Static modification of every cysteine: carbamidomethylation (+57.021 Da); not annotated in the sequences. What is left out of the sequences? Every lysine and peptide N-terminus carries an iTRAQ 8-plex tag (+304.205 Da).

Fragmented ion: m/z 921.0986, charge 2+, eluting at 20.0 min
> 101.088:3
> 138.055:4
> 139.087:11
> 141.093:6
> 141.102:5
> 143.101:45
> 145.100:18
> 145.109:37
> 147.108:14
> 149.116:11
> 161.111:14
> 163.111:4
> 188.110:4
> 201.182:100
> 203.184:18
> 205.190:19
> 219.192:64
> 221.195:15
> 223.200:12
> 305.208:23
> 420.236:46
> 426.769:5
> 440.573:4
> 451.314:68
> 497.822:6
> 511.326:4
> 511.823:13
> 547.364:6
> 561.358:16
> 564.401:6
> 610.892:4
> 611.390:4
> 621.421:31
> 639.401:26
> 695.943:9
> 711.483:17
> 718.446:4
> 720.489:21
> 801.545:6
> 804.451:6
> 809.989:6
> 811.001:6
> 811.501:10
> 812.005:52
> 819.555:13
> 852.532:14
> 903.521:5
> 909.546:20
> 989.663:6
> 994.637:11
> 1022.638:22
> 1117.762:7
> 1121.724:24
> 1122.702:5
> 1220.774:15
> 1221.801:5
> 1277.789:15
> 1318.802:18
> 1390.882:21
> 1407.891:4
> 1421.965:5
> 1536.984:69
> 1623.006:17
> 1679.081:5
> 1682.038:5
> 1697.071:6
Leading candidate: DKGIVVGIK
Conf.: high
Other candidates: none
Modifications: only the fixed ones; Error: -4.7 ppm; Intensity explained: 38%; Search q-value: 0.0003; Organism: Ctenopharyngodon idella; Neutral mass: 1840.183 Da; Order taken from the database: none
Peak annotations:
mz,ion
451.314,y1+
564.401,y2+
621.421,y3+
720.489,y4+
819.555,y5+
989.663,y7+
1421.965,y8+
711.483,y8++
420.236,b1+
852.532,b2+
909.546,b3+
1022.638,b4+
511.823,b4++
561.358,b5++
1220.774,b6+
610.892,b6++
1277.789,b7+
639.401,b7++
1390.882,b8+
695.943,b8++
547.364,y2-NH3+
305.208,intact tag
611.390,b6++ iso1

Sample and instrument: The digestion used trypsin. Analysis was carried out on Q Exactive.